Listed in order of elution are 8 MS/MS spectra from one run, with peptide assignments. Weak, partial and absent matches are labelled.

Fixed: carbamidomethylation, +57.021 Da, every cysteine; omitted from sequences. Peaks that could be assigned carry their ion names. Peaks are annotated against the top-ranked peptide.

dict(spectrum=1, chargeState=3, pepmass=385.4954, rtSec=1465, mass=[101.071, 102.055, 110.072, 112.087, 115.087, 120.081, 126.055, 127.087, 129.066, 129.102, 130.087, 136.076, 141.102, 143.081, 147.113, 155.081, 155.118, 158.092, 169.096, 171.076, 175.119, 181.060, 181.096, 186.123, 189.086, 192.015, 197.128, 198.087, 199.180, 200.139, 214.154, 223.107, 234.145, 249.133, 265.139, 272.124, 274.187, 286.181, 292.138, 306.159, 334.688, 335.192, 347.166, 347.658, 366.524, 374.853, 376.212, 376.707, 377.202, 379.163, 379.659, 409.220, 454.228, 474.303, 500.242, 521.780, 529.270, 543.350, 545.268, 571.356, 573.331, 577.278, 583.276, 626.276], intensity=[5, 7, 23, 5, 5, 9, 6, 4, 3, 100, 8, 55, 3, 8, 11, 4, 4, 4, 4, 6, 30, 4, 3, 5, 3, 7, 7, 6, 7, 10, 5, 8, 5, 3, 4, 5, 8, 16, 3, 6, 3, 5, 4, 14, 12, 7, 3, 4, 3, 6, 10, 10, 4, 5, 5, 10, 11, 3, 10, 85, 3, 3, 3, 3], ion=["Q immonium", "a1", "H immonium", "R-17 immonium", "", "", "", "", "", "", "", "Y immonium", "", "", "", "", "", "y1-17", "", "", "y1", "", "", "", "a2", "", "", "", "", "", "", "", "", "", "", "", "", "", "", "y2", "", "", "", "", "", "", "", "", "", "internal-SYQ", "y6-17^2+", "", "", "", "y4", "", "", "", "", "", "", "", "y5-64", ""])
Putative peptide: ESYQM[Oxidation]GHMR (confidence 90%)
Matched intensity: 25%
Cleavages seen: 3 of 8

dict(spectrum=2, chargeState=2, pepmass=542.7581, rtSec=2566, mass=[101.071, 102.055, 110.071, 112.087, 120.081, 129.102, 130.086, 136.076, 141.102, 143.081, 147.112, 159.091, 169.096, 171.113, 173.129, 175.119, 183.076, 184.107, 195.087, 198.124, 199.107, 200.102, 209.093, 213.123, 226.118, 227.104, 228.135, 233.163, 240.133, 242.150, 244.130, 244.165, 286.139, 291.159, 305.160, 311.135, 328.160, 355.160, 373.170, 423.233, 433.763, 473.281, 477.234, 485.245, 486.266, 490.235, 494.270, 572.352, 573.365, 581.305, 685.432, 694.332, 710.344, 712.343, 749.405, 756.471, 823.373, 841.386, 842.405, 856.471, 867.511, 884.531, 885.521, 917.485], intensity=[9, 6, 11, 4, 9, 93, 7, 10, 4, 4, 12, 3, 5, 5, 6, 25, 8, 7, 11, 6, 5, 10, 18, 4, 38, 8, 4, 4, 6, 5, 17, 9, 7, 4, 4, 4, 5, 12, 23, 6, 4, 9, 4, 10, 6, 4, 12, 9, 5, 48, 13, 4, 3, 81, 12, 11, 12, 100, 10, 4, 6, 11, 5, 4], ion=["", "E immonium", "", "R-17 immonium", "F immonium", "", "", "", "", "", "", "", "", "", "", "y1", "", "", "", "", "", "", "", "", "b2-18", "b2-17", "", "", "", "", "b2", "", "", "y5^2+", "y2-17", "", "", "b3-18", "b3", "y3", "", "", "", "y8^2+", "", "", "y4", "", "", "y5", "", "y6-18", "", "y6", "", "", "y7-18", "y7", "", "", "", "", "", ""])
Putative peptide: DKEMSATFR (confidence 99%)
Matched intensity: 51%
Cleavages seen: 7 of 8

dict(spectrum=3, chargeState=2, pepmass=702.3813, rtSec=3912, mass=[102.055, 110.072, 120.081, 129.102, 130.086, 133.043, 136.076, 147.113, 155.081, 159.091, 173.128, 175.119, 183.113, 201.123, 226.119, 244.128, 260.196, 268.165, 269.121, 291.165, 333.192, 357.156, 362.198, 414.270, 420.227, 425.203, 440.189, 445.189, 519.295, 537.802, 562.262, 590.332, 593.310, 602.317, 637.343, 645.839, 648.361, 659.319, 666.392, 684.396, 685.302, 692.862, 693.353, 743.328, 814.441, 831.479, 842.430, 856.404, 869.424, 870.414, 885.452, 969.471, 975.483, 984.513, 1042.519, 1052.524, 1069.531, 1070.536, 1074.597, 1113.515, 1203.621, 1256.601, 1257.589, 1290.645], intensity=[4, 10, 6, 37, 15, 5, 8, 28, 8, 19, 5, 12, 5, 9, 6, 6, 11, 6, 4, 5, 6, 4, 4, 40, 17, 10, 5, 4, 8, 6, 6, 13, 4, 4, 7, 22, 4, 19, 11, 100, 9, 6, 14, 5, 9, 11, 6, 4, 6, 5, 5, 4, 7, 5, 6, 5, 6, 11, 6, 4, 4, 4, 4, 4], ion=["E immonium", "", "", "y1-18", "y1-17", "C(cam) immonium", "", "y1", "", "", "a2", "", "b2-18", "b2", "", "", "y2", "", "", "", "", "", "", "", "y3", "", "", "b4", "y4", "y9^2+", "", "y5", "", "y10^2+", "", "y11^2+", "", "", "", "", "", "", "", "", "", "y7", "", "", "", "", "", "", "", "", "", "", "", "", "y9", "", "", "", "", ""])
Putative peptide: ISEDKQLAVCLK (confidence 99%)
Matched intensity: 32%
Cleavages seen: 10 of 11

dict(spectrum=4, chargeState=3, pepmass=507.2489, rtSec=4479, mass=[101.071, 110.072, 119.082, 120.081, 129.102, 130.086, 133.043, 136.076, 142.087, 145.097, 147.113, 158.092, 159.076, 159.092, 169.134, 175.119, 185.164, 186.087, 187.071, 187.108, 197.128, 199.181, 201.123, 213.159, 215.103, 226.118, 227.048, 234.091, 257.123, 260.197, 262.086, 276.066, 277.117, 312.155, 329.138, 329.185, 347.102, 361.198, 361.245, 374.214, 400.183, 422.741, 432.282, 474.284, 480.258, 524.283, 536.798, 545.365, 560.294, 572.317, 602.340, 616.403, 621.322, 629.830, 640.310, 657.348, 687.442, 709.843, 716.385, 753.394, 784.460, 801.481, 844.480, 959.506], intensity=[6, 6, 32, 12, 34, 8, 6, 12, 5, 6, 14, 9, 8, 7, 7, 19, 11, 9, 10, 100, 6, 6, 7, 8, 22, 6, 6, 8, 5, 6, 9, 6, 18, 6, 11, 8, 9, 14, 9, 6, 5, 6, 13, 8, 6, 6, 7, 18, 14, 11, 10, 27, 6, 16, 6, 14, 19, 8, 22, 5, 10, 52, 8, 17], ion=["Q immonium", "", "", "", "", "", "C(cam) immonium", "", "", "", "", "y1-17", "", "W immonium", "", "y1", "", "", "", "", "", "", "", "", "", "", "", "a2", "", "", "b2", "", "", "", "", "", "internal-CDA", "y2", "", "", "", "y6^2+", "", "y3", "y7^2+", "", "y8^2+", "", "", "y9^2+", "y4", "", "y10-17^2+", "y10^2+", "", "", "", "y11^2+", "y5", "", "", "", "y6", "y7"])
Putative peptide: TCDALDKNQLWR (confidence 99%)
Matched intensity: 26%
Cleavages seen: 11 of 11

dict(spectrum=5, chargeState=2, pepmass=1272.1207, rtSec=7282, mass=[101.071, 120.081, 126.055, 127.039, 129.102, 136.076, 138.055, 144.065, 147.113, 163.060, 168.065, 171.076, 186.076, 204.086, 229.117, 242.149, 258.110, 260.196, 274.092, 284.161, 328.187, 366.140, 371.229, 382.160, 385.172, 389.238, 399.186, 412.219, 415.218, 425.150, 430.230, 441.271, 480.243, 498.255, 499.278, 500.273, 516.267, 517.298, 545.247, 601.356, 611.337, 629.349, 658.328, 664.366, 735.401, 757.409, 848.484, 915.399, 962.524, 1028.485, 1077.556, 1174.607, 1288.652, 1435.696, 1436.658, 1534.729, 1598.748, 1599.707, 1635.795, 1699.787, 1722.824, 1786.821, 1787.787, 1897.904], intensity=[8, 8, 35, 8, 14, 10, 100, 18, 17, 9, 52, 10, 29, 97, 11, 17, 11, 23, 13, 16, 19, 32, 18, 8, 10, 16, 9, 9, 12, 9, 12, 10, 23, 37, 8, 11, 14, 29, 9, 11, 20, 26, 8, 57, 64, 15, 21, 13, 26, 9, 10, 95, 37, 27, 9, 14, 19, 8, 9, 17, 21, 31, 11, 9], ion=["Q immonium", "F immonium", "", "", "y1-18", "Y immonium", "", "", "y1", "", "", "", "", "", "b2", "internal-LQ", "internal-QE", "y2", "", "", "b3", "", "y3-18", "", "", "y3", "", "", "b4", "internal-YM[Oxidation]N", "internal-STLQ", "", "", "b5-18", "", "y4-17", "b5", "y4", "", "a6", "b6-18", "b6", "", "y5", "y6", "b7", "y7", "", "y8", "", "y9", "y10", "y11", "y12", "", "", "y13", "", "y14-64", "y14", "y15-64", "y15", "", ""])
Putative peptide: LDVSTLQSTYM[Oxidation]NPDNLAFQEIK (confidence 99%)
Matched intensity: 58%
Cleavages seen: 20 of 21

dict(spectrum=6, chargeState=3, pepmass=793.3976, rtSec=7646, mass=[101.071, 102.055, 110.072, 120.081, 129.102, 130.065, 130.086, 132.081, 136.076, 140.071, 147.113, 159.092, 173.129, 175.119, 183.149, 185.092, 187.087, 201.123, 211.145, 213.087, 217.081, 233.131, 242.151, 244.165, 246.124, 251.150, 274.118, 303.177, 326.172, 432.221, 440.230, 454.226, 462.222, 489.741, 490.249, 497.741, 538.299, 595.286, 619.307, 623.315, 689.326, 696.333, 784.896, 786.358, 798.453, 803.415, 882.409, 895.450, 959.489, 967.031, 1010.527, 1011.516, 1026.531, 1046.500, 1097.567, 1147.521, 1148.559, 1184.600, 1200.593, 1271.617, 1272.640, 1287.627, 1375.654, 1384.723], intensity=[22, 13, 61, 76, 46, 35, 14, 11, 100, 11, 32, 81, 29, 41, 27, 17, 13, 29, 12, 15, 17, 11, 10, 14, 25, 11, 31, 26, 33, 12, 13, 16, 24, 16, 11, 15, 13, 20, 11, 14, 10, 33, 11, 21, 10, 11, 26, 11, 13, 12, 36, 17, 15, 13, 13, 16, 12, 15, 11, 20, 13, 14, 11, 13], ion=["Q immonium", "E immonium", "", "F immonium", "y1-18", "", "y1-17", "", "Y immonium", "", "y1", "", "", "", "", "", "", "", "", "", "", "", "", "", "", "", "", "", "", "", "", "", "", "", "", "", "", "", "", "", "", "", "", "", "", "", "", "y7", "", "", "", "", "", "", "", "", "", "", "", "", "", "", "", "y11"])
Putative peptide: FISGSMAGATAQTFIYPM[Oxidation]EVLK (confidence 60%) / anything else (confidence 40%)

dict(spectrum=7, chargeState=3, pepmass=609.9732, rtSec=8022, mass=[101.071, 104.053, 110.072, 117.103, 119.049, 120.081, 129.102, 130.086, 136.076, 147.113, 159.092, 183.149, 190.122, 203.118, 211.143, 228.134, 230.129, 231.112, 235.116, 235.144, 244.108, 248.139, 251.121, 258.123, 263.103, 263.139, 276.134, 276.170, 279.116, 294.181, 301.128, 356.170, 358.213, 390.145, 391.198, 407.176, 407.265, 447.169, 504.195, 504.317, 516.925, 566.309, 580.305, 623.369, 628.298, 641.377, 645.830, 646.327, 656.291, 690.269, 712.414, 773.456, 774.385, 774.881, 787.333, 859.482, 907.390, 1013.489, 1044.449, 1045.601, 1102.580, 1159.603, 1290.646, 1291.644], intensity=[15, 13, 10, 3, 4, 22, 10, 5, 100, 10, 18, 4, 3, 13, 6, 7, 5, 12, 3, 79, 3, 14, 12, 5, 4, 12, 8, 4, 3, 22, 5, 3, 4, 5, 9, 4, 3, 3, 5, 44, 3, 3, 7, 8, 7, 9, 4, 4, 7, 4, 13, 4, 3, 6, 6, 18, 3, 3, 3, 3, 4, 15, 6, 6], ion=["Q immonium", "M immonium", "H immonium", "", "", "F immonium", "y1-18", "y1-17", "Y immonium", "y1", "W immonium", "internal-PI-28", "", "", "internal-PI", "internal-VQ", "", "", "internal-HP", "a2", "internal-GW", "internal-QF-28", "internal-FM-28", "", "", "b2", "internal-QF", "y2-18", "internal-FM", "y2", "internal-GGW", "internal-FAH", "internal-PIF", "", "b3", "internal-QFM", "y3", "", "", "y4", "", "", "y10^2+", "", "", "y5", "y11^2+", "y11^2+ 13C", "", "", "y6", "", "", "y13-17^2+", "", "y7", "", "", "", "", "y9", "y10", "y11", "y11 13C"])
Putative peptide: YVQFMGGWFAHPIFK (confidence 99%)
Matched intensity: 82%
Cleavages seen: 12 of 14

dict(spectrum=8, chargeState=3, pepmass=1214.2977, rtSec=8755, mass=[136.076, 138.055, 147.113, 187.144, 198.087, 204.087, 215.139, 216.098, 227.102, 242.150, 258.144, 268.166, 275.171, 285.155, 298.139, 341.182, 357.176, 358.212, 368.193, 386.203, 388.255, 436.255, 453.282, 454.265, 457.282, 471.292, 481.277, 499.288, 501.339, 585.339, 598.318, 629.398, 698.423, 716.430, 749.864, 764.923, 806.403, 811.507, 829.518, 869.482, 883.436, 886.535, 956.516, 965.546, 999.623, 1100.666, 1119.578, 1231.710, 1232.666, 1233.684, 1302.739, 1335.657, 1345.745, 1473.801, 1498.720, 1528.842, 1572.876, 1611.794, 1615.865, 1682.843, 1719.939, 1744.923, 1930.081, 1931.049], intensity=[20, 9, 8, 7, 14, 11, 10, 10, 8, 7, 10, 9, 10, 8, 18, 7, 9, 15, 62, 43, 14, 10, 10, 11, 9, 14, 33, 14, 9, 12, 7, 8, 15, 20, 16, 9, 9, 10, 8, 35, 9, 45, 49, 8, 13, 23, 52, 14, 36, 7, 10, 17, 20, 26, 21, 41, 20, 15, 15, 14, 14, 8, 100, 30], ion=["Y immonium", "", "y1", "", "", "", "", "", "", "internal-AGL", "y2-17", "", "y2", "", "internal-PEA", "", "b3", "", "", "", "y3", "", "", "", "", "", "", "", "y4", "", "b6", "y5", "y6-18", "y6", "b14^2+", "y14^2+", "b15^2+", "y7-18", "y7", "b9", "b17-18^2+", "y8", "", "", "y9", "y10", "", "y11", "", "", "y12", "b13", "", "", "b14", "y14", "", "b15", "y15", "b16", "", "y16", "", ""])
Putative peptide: DIQAGLLASHVDDYLATLESPEAMTLGLSQLLQK (confidence 99%)
Matched intensity: 41%
Cleavages seen: 22 of 33
Further peaks fit a co-eluting peptide: GLNTIPLFVQLLYSPIENIQR/2 at m/z 1214.68, with b3 285.16, b4 386.20, b5 499.29, y8 956.52, y9 1119.58, y10 1232.67, y11 1345.75, y12 1473.80, y13 1572.88, y14 1719.94, y16 1930.08

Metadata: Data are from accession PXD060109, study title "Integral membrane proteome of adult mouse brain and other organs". Taxon: Mus musculus. Sample conditions: genotype: wild type; material: intestine; extract: integral membrane fraction (carbonate-extracted); time: adult. The digestion used trypsin.